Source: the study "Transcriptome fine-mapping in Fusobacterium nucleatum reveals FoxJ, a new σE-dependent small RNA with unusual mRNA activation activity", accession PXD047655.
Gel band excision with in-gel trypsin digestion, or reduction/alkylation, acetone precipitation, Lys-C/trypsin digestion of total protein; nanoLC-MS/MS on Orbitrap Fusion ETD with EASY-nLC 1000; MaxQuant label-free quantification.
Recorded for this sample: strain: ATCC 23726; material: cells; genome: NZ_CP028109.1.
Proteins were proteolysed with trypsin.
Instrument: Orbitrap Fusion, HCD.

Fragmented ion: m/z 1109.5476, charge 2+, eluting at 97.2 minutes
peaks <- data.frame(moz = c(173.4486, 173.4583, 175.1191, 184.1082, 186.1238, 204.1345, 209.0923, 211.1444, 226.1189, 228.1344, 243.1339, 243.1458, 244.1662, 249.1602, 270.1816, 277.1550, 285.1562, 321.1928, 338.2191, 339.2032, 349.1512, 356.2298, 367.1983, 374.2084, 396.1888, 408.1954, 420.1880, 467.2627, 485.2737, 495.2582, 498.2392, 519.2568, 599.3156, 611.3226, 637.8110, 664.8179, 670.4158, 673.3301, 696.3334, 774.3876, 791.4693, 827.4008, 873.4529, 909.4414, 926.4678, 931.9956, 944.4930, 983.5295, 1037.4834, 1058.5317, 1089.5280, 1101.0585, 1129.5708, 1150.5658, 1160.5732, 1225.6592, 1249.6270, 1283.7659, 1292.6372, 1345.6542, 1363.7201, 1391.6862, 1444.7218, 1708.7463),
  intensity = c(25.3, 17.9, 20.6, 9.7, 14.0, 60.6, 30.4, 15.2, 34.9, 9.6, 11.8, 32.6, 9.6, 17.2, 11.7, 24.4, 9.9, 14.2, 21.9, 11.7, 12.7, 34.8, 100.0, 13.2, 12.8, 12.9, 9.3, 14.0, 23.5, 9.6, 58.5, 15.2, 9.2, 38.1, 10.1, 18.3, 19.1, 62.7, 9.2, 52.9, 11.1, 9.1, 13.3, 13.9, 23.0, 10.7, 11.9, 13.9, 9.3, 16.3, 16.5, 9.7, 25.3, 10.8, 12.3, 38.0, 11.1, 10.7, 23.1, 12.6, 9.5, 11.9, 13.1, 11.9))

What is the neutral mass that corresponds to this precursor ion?
First m/z − 1.00728, then × 2: 2217.081 Da.

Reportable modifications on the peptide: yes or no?
No, there is none to report.

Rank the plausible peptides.
NKLENNNVYANAVYLMYGK (0.99)

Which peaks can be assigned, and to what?
186.1238 (y2-H2O), 204.1345 (y2), 226.1189 (b2-NH3), 243.1339 (int LE), 243.1458 (b2), 249.1602 (int YL-CO), 277.1550 (int YL), 285.1562 (int NAV), 338.2191 (b3-H2O), 339.2032 (b3-NH3), 349.1512 (int YAN), 356.2298 (b3), 367.1983 (y3), 408.1954 (int YLM), 420.1880 (int YANA), 467.2627 (b4-H2O), 485.2737 (b4), 498.2392 (y4), 599.3156 (b5), 611.3226 (y5), 637.8110 (b11++), 664.8179 (b12-NH3++), 673.3301 (b12++), 696.3334 (b6-NH3), 774.3876 (y6), 827.4008 (b7), 873.4529 (y7), 909.4414 (b8-NH3), 926.4678 (b8), 944.4930 (y8), 1058.5317 (y9), 1089.5280 (b9), 1129.5708 (y10), 1160.5732 (b10), 1292.6372 (y11), 1345.6542 (b12), 1444.7218 (b13)

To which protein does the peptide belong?
Methyltransferase domain protein (HMPREF0397_0624, D5RBN9), residues 382 to 400.